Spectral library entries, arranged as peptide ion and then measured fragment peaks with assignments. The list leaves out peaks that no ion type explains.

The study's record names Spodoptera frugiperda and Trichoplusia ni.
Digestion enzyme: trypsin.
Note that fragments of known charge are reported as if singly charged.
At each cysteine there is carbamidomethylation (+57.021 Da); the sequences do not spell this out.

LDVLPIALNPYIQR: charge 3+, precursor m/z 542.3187
136.076=84 = imm. Y
175.120=61 = y(1)
183.149=128 = int(LP-28)
201.123=35 = a(2)
211.144=95 = int(LP)
215.103=21 = int(DV)
228.136=23 = int(LN)
229.120=126 = b(2)
233.128=21 = int(PY-28)
261.124=26 = int(PY)
282.181=125 = int(PIA)
303.178=29 = y(2)
324.230=19 = int(LPI)
328.188=163 = b(3)
338.692=111 = y(5)^2+
395.267=76 = int(LPIA)
416.261=141 = y(3)
441.269=83 = b(4)
538.323=59 = b(5)
579.324=116 = y(4)
659.351=23 = y(5)-17
676.378=1000 = y(5)
722.443=93 = b(7)
790.422=311 = y(6)
903.511=93 = y(7)
974.544=233 = y(8)
Assignment confidence: firm

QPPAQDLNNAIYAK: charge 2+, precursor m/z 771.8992
129.102=109 = y(1)-18
130.087=49 = y(1)-17
136.076=177 = imm. Y
141.102=142 = int(PA-28)
147.113=262 = y(1)
169.097=139 = int(PA)
198.125=111 = a(2)
208.108=488 = b(2)-18
209.092=462 = b(2)-17
218.150=371 = y(2)
229.093=36 = int(NN)
297.156=306 = int(PAQ)
306.146=394 = b(3)-17
377.185=43 = b(4)-17
381.214=632 = y(3)
394.212=37 = b(4)
412.185=164 = int(PAQD)
413.217=41 = int(LNNA)
494.299=168 = y(4)
505.243=58 = b(5)-17
525.270=42 = int(PAQDL)
565.336=56 = y(5)
619.284=48 = b(6)-18
650.830=35 = y(12)-17^2+
659.346=133 = y(12)^2+
679.379=140 = y(6)
707.873=176 = y(13)^2+
732.373=43 = b(7)-18
846.410=42 = b(8)-18
906.502=274 = y(8)
960.457=281 = b(9)-18
1021.530=613 = y(9)
1031.496=522 = b(10)-18
1132.566=146 = y(10)-17
1144.575=335 = b(11)-18
1149.596=238 = y(10)
1220.631=229 = y(11)
1300.652=59 = y(12)-17
1307.638=49 = b(12)-18
1317.682=1000 = y(12)
1378.682=41 = b(13)-18
Assignment confidence: firm

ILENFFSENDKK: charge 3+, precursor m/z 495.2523
120.081=645 = imm. F
129.103=252 = y(1)-18
130.086=144 = y(1)-17
147.113=183 = y(1)
199.180=482 = a(2)
215.139=208 = int(LE-28)
217.081=78 = int(SE)
226.083=75 = int(EN-18)
227.176=140 = b(2)
235.106=38 = int(FS)
243.135=204 = int(LE)
244.092=243 = int(EN)
275.209=248 = y(2)
357.177=133 = int(LEN)
486.264=41 = y(4)-18
507.747=76 = y(8)^2+
633.322=235 = y(5)
685.835=73 = y(11)^2+
720.354=1000 = y(6)
867.422=747 = y(7)
1014.491=329 = y(8)
1128.539=354 = y(9)
1239.565=207 = y(10)-18
1257.576=155 = y(10)
Assignment confidence: firm

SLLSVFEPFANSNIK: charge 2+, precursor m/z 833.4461
120.081=87 = imm. F
173.129=329 = a(2)
187.108=31 = int(SV)
201.124=412 = b(2)
277.120=48 = int(FE)
296.198=32 = b(3)-18
314.208=131 = b(3)
316.164=30 = int(PFA)
374.240=34 = y(3)
383.229=240 = b(4)-18
401.241=84 = b(4)
461.272=49 = y(4)
482.300=45 = b(5)-18
575.320=69 = y(5)
646.355=53 = y(6)
873.446=95 = y(8)-17
890.476=1000 = y(8)
1001.515=89 = y(9)-18
1019.513=306 = y(9)
1149.564=53 = y(10)-17
1166.586=646 = y(10)
1265.671=135 = y(11)
1352.683=280 = y(12)
Assignment confidence: firm